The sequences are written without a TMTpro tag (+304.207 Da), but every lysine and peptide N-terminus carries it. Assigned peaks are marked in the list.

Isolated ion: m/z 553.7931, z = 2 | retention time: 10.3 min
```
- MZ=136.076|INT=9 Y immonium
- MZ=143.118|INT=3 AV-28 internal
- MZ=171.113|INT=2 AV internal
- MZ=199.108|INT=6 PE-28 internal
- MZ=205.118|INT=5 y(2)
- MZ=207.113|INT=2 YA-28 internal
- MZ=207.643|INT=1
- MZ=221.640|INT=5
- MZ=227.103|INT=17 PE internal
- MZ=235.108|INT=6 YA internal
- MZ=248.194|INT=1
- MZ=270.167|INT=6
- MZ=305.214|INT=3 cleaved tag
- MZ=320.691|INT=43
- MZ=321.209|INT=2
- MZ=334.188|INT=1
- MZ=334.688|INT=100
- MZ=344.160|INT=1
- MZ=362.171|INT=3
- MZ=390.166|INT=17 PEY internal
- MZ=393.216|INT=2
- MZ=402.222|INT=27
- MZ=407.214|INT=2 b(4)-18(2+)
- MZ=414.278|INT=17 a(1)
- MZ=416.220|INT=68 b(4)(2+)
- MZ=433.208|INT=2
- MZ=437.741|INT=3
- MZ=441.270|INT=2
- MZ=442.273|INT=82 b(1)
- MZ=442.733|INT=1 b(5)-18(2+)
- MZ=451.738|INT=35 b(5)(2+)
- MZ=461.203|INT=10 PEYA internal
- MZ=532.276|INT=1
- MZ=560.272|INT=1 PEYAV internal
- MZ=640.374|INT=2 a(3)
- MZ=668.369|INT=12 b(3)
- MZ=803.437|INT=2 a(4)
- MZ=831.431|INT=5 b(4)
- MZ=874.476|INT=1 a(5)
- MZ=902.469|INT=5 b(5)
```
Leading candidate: HPEYAVS (good)
Chemical formula: C44[13C]7H76N10[15N]2O15
Precursor mass error: -1.1 ppm
Intensity explained: 61%
Backbone bonds with an ion: 4 of 6
Precursor neutral mass: 1105.572 Da
Stretches of unproven order: P2-E3, V6-S7

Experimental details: Material from Mus musculus was analysed. Experimental condition: extract: streptavidin-enriched biotinylated proteins; fraction: fraction 2. Enzymatic digestion was performed using trypsin. For these spectra the fragmentation method was HCD.